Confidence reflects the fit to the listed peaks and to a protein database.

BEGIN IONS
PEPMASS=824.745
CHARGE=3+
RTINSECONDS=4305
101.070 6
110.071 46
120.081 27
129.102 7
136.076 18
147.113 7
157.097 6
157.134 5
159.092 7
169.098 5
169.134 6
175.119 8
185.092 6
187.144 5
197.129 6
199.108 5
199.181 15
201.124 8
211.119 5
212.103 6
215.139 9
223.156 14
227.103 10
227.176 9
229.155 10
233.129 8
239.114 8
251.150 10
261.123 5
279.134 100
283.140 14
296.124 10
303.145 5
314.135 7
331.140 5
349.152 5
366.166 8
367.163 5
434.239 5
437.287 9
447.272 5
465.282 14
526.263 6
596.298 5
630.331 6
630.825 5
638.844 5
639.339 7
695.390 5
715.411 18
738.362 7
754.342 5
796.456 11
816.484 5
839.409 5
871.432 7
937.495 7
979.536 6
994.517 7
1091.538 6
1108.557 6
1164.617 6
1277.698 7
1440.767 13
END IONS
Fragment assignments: 110.07 imm(H), 120.08 imm(F), 136.08 imm(Y), 261.12 y2-H2O, 279.13 y2, 283.14 internal PAN, 296.12 internal PES-H2O, 314.14 internal PES, 331.14 b4-H2O, 349.15 b4, 366.17 y3, 695.39 internal PIHALY, 1164.62 b12, 1277.70 b13, 1440.77 b14
Top hit: GGSFIGLNPIHALYPANPESASPY
Confidence in the match: fairly confident
Modifications: none
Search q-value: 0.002
Observed mass: 2471.213 Da
Termini: one end was not made by the enzyme
Order not fixed by the main ion series: G1-F4, I5-A12, P15-A21, P23-Y24

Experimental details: Peptides were generated by digestion with trypsin. The peptide ions were fragmented by HCD.